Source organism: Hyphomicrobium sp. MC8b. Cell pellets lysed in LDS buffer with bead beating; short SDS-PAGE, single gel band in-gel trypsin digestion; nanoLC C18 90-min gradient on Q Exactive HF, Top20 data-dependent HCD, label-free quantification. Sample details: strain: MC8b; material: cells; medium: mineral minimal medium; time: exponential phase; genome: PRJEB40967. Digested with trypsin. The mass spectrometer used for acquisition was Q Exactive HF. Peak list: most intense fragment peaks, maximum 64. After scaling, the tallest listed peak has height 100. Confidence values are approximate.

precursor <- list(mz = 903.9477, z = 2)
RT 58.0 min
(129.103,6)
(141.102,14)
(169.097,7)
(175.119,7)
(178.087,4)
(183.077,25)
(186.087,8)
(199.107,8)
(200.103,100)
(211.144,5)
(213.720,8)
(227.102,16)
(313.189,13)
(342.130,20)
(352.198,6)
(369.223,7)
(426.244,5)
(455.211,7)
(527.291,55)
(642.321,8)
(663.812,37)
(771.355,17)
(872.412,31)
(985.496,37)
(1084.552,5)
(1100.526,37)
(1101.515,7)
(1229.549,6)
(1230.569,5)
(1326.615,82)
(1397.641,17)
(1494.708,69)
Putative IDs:
1. AQLPAPEDLTEDTGPPR [high, 99%]
Modified residues: none; Monoisotopic mass: 1805.8796 Da; Precursor mass error: +0.7 ppm; Intensity explained: 94%; Backbone bonds with an ion: 14 of 16; Protein match: ATP-dependent RNA helicase DeaD (SAMN04488557_3568, A0A1I7NU21); Residues: 425-441
Interpreted peaks:
141.102 → internal PA-CO
169.097 → internal PA
175.119 → y1
183.077 → b2-NH3
199.107 → internal PE-CO
200.103 → b2
211.144 → internal LP
227.102 → internal PE
313.189 → b3
342.130 → internal PED
352.198 → y3-NH3
369.223 → y3
426.244 → y4
455.211 → internal PEDL
527.291 → y5
642.321 → y6
663.812 → y12(2+)
771.355 → y7
872.412 → y8
985.496 → y9
1100.526 → y10
1229.549 → y11
1326.615 → y12
1397.641 → y13
1494.708 → y14